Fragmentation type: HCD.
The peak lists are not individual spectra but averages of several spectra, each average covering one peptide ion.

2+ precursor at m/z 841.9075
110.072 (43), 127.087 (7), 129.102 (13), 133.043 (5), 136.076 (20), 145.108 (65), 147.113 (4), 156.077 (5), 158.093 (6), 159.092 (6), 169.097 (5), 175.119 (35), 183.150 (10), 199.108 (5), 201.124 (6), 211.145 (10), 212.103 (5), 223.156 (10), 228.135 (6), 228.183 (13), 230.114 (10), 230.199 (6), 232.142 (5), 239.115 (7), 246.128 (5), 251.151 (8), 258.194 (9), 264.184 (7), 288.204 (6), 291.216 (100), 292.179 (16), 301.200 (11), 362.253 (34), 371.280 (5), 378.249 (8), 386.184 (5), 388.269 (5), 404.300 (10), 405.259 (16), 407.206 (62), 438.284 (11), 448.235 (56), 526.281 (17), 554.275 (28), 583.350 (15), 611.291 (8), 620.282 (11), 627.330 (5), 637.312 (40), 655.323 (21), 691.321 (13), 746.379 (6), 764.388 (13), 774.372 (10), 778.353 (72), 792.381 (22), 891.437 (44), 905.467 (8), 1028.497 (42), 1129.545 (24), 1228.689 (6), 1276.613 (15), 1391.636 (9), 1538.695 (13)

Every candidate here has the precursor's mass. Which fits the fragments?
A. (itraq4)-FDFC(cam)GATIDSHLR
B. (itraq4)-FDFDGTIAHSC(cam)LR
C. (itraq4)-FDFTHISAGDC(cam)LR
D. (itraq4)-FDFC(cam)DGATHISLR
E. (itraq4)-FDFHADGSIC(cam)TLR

Best fit: C

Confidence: 0.99
Identified fragments:
110.072	immonium H
133.043	immonium C(cam)
145.108	whole tag
158.093	y1-NH3
175.119	y1
201.124	internal-IS
223.156	internal-HI-CO
239.115	internal-TH
251.151	internal-HI
264.184	a1
288.204	y2
292.179	b1
386.184	internal-FTH
407.206	b2
448.235	y3
526.281	a3
554.275	b3
620.282	y5
627.330	a4
637.312	b4-H2O
655.323	b4
691.321	y6
764.388	a5
774.372	b5-H2O
778.353	y7
792.381	b5
891.437	y8
905.467	b6
1028.497	y9
1129.545	y10
1276.613	y11
1391.636	y12